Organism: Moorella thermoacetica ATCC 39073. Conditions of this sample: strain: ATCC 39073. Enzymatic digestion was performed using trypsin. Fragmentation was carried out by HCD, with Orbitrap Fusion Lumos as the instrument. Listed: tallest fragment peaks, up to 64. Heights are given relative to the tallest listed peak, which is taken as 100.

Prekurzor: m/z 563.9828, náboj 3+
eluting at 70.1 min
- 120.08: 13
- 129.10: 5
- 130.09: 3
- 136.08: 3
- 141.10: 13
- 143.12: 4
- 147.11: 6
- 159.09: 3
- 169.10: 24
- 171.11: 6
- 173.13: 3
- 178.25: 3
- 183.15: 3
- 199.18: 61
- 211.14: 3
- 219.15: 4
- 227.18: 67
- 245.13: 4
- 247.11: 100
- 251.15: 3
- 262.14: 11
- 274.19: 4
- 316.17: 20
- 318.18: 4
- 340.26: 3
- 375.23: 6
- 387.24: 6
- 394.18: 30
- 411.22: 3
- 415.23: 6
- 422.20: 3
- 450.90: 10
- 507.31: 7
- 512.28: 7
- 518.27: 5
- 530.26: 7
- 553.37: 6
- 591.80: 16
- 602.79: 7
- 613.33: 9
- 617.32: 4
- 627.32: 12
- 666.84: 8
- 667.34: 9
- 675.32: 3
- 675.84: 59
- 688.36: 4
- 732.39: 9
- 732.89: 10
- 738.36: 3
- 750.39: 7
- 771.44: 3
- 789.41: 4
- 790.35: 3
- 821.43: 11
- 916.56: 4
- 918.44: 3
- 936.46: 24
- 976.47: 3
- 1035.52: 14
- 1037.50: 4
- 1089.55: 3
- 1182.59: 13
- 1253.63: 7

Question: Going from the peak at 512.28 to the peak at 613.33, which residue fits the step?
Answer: The gap is 101.05, which matches threonine (T), residue mass 101.05.

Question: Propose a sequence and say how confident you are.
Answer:
1. LLIPAFVDAHTHLDK (confidence 0.99)

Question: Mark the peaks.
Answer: y1 (147.11) | y2 (262.14) | y3 (375.23) | y4 (512.28) | y5 (613.33) | y6 (750.39) | y7 (821.43) | y7^2+ (411.22) | y8 (936.46) | y9 (1035.52) | y9^2+ (518.27) | y10 (1182.59) | y10^2+ (591.80) | y11 (1253.63) | y11^2+ (627.32) | y12^2+ (675.84) | y12^3+ (450.90) | y13^2+ (732.39) | b2 (227.18) | b3 (340.26) | y1-H2O (129.10) | y1-NH3 (130.09) | y8-H2O (918.44) | y12-H2O^2+ (666.84) | a2 (199.18) | int. PA-CO (141.10) | int. PA (169.10) | int. IP-CO (183.15) | int. IP (211.14) | int. HL (251.15) | int. PAF (316.17) | int. AFV (318.18) | int. PAFV (415.23) | int. PAFVD (530.26) | immonium F (120.08) | y12-H2O^2+ isotope (667.34) | y13^2+ isotope (732.89)